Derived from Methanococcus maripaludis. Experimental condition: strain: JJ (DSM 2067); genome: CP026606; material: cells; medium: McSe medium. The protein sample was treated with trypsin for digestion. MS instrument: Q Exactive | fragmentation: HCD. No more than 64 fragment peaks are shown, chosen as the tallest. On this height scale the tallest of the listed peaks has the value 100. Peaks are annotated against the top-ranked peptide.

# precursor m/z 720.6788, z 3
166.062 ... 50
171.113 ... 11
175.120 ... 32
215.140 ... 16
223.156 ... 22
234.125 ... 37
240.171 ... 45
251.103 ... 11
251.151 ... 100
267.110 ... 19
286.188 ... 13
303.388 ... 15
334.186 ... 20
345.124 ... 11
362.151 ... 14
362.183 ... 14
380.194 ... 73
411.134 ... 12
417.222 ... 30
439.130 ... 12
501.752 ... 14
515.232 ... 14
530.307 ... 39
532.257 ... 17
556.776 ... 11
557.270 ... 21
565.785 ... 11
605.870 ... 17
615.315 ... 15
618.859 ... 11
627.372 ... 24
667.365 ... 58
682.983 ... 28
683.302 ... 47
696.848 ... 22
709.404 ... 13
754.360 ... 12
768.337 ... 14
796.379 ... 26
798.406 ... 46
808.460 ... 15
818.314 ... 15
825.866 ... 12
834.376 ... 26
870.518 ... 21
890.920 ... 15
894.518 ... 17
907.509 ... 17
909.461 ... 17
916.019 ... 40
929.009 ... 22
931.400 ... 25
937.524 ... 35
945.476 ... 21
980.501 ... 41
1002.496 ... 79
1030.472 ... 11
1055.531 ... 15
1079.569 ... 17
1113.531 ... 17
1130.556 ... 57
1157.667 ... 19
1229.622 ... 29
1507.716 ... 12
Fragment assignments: 175.120 = y1 +R; 417.222 = y3 +NQ; 530.307 = y4 +L; 667.365 = y5 +H; 334.186 = y5++; 798.406 = y6 +M; 945.476 = y7 +F; 1002.496 = y8 +G; 501.752 = y8++; 1130.556 = y9 +Q; 565.785 = y9++; 1229.622 = y10 +V; 615.315 = y10++; 696.848 = y11++ +Y; 1507.716 = y12 +N(+0.98); 754.360 = y12++; 834.376 = y13++ +C(+57.02); 890.920 = y14++ +I; 682.983 = y16+++ +HE; 251.151 = b2 +IH; 380.194 = b3 +E; 768.337 = b6 +IC(+57.02)N(+0.98); 931.400 = b7 +Y; 1030.472 = b8 +V; 1113.531 = y9-NH3; 557.270 = y9-NH3++; 825.866 = y13-NH3++; 362.183 = b3-H2O; 223.156 = a2; 267.110 = internal HE; 439.130 = internal C(+57.02)N(+0.98)Y
First choice: IHEIC(+57.02)N(+0.98)YVQGFMHLNQR, firm
Mods: carbamidomethylation on C5 and deamidation on N6 | Molecular formula: C94H142N28O27S2 | Monoisotopic mass: 2159.0041 Da | Precursor error: +4.9 ppm | Share of listed intensity explained: 56% | Bond coverage: 15 of 16 | Source protein: Acetyl-CoA decarbonylase/synthase complex subunit beta (cdhC, A0A8T4H066) | Position in protein: 90-106 | Protein's organism: Methanococcus maripaludis | Observed mass: 2159.015 Da | Residues the ladder does not order: N15-Q16